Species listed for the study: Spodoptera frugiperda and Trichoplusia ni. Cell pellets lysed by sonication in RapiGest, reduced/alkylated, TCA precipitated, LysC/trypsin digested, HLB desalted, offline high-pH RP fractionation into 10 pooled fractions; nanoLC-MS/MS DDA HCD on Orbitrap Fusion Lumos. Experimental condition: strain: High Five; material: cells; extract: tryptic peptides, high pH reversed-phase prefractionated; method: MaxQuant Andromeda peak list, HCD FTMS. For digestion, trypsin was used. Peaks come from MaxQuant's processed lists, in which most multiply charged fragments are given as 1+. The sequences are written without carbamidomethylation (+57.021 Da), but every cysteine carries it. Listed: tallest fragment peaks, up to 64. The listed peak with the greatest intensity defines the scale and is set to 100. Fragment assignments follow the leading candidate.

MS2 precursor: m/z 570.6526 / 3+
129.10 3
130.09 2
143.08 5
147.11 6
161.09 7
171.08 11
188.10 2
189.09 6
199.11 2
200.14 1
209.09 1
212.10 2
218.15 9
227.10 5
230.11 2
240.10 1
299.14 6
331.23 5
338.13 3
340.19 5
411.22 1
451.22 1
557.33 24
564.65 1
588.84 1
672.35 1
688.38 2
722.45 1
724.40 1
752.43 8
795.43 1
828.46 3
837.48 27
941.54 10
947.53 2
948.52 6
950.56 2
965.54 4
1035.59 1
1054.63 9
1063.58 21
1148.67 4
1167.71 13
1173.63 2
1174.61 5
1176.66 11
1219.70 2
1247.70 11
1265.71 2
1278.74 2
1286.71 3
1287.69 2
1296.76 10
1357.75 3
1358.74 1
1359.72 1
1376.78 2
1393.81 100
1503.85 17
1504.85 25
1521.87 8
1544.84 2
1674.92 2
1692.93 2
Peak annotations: 147.11 y1, 218.15 y2, 331.23 y3, 557.33 y5, 672.35 y6, 828.46 y7, 941.54 y8, 1054.63 y9, 1167.71 y10, 1296.76 y11, 1393.81 y12, 1521.87 y13, 189.09 b2, 129.10 y1-H2O, 130.09 y1-NH3, 200.14 y2-H2O, 1278.74 y11-H2O, 1376.78 y12-NH3, 1503.85 y13-H2O, 1504.85 y13-NH3, 752.43 y13-H2O(2+), 171.08 b2-H2O, 299.14 b3-H2O, 161.09 a2, 564.65 p-H2O(3+), 199.11 int. PE-CO, 209.09 int. PE-H2O, 212.10 int. TQ-H2O, 227.10 int. PE, 230.11 int. TQ, 340.19 int. PEL, 411.22 int. PEIA, 722.45 int. PELIIR
Suggested sequence: STQPELIIRDPEIAK
P(correct): 99%
Alternative assignments: n/a
Formula: C75H128N20O25
Monoisotopic mass: 1708.9359 Da
Mass error: +0.0 ppm
Matched intensity: 70%
Precursor neutral mass: 1708.936 Da